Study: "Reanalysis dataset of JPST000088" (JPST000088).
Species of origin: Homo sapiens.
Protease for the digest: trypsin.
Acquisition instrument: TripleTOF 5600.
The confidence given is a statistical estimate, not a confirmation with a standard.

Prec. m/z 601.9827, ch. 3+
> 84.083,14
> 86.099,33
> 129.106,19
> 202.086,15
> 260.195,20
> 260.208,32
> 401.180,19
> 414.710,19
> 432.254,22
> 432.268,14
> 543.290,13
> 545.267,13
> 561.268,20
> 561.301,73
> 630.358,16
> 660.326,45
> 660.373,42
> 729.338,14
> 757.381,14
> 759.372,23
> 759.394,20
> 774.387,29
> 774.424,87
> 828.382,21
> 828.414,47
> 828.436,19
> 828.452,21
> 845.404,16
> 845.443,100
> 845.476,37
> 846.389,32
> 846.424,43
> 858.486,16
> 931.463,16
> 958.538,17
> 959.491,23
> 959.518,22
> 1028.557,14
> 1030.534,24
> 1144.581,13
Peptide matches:
- MKGEVDVSLANVEGDLK, probability 90%
Mods: none
Formula: C76H130N20O28S
Calculated mass: 1802.9084 Da
Mass error: +9.9 ppm
Bonds covered: 7 of 16
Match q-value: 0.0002
Taxon: Homo sapiens
Precursor neutral mass: 1802.926 Da
Stretches of unproven order: M1-V5, D6-V7, V12-D15, L16-K17
Fragment annotation:
| m/z | ion |
|---|---|
| 260.195 | y2 |
| 414.710 | y8-NH3²⁺ |
| 545.267 | b5 |
| 757.381 | y7-NH3 |
| 759.372 | b7 |
| 774.387 | y7 |
| 828.382 | b8-H2O |
| 828.414 | y8-NH3 |
| 828.436 | y16-NH3²⁺ |
| 845.443 | y8 |
| 846.389 | b8 |
| 958.538 | y9 |
| 959.491 | b9 |
| 1030.534 | b10 |
| 1144.581 | b11 |